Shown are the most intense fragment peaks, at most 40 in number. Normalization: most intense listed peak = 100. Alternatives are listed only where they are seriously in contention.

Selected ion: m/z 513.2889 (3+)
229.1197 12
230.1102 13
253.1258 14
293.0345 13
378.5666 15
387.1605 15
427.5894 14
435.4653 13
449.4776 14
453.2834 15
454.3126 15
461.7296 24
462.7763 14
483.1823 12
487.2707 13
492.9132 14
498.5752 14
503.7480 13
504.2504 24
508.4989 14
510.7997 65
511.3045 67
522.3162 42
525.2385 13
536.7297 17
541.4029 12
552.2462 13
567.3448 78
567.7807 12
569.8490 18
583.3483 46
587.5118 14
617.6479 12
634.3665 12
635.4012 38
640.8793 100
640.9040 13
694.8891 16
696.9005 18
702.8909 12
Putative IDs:
1. EQFIDAAKIIRHP (prob. 99%)
Calculated mass: 1536.8413 Da; Share of listed intensity explained: 52%; Bonds covered: 5 of 12; Protein: trypsin (Prss3b, Q9CPN9); Residues: 86-98
Annotation:
229.1197 12 ID internal
230.1102 13 ?
253.1258 14 ?
293.0345 13 ?
378.5666 15 y10 3+
387.1605 15 ?
427.5894 14 y11 3+
435.4653 13 ?
449.4776 14 ?
453.2834 15 ?
454.3126 15 ?
461.7296 24 ?
462.7763 14 ?
483.1823 12 ?
487.2707 13 ?
492.9132 14 ?
498.5752 14 ?
503.7480 13 ?
504.2504 24 QFID internal
508.4989 14 ?
510.7997 65 y9 2+
511.3045 67 y9 2+ iso1
522.3162 42 y4
525.2385 13 ?
536.7297 17 ?
541.4029 12 ?
552.2462 13 ?
567.3448 78 y10 2+
567.7807 12 ?
569.8490 18 ?
583.3483 46 ?
587.5118 14 ?
617.6479 12 ?
634.3665 12 b11-H2O 2+
635.4012 38 y5
640.8793 100 y11 2+
640.9040 13 ?
694.8891 16 ?
696.9005 18 ?
702.8909 12 b12-H2O 2+

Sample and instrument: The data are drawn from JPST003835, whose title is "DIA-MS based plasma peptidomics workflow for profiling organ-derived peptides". The sample was taken from Mus musculus. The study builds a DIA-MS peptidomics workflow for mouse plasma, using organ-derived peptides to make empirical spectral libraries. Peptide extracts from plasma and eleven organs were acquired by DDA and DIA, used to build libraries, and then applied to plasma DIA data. Conditions of this sample: material: pancreas; extract: endogenous peptide extract. Measurement was carried out with no protease digestion. Spectra from timsTOF HT.